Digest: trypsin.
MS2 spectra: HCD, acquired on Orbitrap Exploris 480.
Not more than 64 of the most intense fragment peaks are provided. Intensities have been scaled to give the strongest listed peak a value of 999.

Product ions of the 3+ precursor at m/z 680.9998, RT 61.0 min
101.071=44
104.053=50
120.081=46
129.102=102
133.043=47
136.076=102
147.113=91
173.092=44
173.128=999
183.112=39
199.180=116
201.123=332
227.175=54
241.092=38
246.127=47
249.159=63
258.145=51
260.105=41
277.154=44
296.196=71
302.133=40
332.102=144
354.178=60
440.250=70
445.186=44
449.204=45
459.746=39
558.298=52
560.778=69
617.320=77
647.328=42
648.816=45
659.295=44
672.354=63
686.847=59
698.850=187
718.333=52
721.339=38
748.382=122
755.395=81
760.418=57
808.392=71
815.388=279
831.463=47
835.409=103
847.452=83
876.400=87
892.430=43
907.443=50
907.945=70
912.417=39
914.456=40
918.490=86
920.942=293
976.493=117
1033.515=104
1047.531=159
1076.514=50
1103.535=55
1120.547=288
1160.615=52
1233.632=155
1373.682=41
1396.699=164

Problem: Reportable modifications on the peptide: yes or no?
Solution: Affirmative: carbamidomethylation on C5.

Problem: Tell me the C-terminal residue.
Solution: It is lysine (K).

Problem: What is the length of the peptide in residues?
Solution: The peptide is 18 residues long.

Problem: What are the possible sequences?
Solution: SLGNC(cam)IYLSDSADEIQKK (0.99)

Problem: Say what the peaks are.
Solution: 101.071 Imm-Q, 129.102 y1-H2O, 133.043 Imm-C(cam), 136.076 Imm-Y, 147.113 y1, 173.128 a2, 183.112 b2-H2O, 201.123 b2, 249.159 internal-IY-CO, 258.145 b3, 277.154 internal-IY, 332.102 internal-GNC(cam), 354.178 b4-H2O, 445.186 internal-LGNC(cam), 459.746 y8 2+, 560.778 y10 2+, 617.320 y11 2+, 698.850 y12 2+, 755.395 y13 2+, 760.418 y6, 831.463 y7, 835.409 y14 2+, 892.430 y15 2+, 918.490 y8, 920.942 y16 2+, 1033.515 y9, 1120.547 y10, 1233.632 y11, 1396.699 y12

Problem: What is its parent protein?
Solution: Tryptophan--tRNA ligase (trpS2, A0A6N2XF02, Bacteroides intestinalis), residues 207 to 224; the same sequence is also encoded elsewhere (other genes: 1).

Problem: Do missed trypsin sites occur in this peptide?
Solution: 1 missed, following K17.

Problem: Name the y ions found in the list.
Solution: y1, y6, y7, y8, y9, y10, y11, y12, y13, y14, y15 and y16.

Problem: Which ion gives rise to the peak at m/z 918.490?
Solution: At m/z 918.490: y8, corresponding to the last 8 residues (SADEIQKK), charge 1+.